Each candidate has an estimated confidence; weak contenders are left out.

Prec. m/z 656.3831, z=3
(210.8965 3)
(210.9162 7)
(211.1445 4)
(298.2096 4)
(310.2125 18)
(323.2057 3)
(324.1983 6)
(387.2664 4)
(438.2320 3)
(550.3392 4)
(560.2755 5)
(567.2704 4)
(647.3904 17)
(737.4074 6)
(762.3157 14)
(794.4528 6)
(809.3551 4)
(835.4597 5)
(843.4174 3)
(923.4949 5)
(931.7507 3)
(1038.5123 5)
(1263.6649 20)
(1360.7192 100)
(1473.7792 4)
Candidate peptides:
#1 ALLPVLPPKDEFPYVIR | almost certain, 99%
Mass error: -0.9 ppm; Cleavages seen: 10 of 16; Protein: Polyribonucleotide nucleotidyltransferase (pnp, B1XJU0); Precursor neutral mass: 1966.127 Da; Order not fixed by the main ion series: A1-L3, P4-V5, P8-K9, V15-R17
Identified fragments:
387.2664 y3
550.3392 y4
647.3904 y5
324.1983 y5^2
794.4528 y6
923.4949 y7
1038.5123 y8
1263.6649 y10
1360.7192 y11
737.4074 y12^2
835.4597 y14^2
298.2096 b3
211.1445 int LP
310.2125 int LPV
323.2057 int PPK
438.2320 int PPKD
567.2704 int PPKDE

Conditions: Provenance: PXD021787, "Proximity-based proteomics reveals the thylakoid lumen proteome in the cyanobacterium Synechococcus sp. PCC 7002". Organisms in this study: Synechococcus sp. and Picosynechococcus sp. PCC 7002. Experimental condition: strain: PCC 7002; material: cells; medium: A+ medium, 37 °C, continuous light; treatment: biotin-phenol 2.5 mM 30 min then H2O2 10 mM 1 min (APEX2 labelling); extract: streptavidin enrichment of biotinylated proteins, on-bead trypsin digest. For digestion, trypsin was used. Instrument of acquisition: Q Exactive HF-X. Fragment m/z values are singly charged equivalents where a charge could be assigned, and as recorded otherwise.